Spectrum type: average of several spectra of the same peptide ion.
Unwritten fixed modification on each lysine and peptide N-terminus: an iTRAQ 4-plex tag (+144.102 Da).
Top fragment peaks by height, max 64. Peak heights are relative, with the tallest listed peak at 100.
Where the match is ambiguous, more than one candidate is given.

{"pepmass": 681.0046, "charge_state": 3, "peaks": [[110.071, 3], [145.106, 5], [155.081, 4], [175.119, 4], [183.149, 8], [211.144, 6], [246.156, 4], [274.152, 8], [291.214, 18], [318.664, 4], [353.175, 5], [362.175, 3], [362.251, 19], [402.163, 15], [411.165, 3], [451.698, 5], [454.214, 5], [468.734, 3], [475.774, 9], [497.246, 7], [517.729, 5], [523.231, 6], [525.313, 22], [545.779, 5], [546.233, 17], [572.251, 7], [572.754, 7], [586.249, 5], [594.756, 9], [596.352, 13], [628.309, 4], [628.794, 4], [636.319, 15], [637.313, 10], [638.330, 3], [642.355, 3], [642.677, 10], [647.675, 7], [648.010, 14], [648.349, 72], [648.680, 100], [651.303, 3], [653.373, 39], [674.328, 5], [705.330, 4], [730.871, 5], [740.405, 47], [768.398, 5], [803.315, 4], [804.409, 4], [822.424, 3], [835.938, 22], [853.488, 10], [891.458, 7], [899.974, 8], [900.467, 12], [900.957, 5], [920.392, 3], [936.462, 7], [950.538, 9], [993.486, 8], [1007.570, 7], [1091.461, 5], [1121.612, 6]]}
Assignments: 110.071 H immonium, 145.106 intact tag, 155.081 int GP, 183.149 int PL-28, 211.144 int PL, 291.214 y1, 318.664 b5-98^2, 362.175 b6-98^2, 362.251 y2, 402.163 b6-18^2, 411.165 b6^2, 451.698 b7-18^2, 454.214 b3, 468.734 b8-98^2, 475.774 y8^2, 497.246 b9-98^2, 517.729 b8^2, 523.231 b4-98, 525.313 y3, 546.233 b9^2, 586.249 b10-17^2, 594.756 b10^2, 596.352 y4, 636.319 b5-98, 637.313 b5-98 13C, 648.349 precursor-98^3, 648.680 precursor-98^3 13C, 651.303 b11^2, 653.373 y5, 740.405 y6, 803.315 b6-18, 822.424 b7-98, 853.488 y7, 920.392 b7, 936.462 b8-98, 950.538 y8, 993.486 b9-98, 1007.570 y9, 1091.461 b9, 1121.612 y10
Best hit: GDHS[+79.9663]ISVNGPLSGAYAK, near certain
PTMs: phosphorylation on S4
Formula: C80[13C]6H138N23[15N]2O30P
Species: Mus musculus
Order not fixed by the main ion series: G1-H3, S4-S6

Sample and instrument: Sample source (organism): Mus musculus. Tandem mass spectra were obtained by HCD.